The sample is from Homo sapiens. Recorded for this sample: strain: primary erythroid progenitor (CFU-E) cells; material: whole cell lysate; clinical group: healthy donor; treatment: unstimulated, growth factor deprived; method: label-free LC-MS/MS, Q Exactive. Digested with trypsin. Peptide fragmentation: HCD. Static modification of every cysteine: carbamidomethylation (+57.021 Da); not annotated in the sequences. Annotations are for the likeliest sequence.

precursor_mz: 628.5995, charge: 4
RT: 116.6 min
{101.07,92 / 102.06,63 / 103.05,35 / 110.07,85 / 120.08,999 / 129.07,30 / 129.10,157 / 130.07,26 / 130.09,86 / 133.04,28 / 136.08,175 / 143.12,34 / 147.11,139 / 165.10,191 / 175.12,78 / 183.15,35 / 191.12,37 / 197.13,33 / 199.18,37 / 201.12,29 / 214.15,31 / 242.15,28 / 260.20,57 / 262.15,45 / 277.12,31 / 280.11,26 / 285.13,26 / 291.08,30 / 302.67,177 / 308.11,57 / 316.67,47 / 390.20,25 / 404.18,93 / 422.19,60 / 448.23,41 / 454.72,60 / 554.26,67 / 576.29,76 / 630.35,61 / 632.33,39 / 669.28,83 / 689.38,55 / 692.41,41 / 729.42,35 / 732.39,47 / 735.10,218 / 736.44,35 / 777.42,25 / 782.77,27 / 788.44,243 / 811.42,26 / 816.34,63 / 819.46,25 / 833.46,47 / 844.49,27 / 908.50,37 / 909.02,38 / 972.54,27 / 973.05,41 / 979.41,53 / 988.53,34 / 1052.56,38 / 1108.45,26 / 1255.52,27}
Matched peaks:
ion	m/z
Imm-Q	101.07
Imm-E	102.06
Imm-F	120.08
y(1)-H2O	129.10
y(1)-NH3	130.09
Imm-C(cam)	133.04
y(1)	147.11
LS internal	201.12
QL-CO internal	214.15
QL internal	242.15
y(2)	260.20
a(2)	280.11
b(2)	308.11
y(17)+++	692.41
y(6)	732.39
y(18)+++	735.10
y(19)+++	788.44
b(13)++	833.46
y(16)-NH3++	973.05
b(16)-H2O++	988.53
Possible identities:
1. FCQLLWRPRPPTLLSQEQIK isolated at M+1, probability 0.90
Calculated monoisotopic mass: 2509.3628 Da
Taxon: Homo sapiens
Residues whose order the peaks leave open: L4-L13, S15-Q18